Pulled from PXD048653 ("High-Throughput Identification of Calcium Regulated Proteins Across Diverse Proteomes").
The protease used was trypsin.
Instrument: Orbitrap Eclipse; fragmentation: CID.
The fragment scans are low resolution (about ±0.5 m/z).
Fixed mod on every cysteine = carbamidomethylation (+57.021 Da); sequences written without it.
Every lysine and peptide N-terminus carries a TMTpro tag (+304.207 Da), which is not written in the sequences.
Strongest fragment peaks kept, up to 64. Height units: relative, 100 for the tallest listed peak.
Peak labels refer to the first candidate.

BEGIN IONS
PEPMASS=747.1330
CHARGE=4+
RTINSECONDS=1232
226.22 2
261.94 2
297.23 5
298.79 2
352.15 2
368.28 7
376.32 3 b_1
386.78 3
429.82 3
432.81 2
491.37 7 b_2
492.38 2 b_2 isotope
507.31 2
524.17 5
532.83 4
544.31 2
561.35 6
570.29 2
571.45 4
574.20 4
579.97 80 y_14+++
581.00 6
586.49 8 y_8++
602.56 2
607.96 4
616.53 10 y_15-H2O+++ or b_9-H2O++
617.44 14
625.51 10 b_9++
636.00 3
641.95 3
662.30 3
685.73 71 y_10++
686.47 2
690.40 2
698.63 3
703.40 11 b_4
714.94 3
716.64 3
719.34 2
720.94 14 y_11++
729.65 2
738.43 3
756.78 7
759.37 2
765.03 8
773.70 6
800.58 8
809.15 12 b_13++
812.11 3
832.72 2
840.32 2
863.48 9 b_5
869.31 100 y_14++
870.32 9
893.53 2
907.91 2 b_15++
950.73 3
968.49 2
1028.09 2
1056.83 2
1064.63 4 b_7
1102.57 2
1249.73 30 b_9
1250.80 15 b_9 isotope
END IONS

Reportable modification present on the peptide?
No modifications to list.

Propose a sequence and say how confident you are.
1) ADPDCSNGQPQAAPTPGAPQNRK | 0.99